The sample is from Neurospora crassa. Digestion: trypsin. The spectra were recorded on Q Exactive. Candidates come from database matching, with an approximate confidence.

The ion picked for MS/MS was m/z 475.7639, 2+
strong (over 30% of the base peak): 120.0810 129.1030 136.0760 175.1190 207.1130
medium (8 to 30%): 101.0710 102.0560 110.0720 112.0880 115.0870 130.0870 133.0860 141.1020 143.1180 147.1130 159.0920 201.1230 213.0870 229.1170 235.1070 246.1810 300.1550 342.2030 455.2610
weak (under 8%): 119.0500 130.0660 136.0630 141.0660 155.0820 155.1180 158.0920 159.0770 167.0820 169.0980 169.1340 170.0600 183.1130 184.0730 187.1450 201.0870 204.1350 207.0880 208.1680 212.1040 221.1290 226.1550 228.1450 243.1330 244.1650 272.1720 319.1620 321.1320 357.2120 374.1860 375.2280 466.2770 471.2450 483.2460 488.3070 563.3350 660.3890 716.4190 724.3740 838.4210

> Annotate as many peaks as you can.
136.0760 = imm. Y, 129.1030 = y1-18, 207.1130 = a2, 147.1130 = y1, 130.0870 = y1-17, 246.1810 = y2, 235.1070 = b2, 102.0560 = imm. E, 300.1550 = int. AEV, 342.2030 = int. EVI, 357.2120 = y3-18, 375.2280 = y3, 488.3070 = y4, 716.4190 = y6, 471.2450 = int. EVIE

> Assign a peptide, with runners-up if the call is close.
YAEVIEVK (0.99)

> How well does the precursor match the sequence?
Expected m/z 475.7633; deviation +1.3 ppm.

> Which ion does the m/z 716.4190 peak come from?
m/z 716.4190 corresponds to y6, i.e. the last 6 residues (EVIEVK), charge 1+.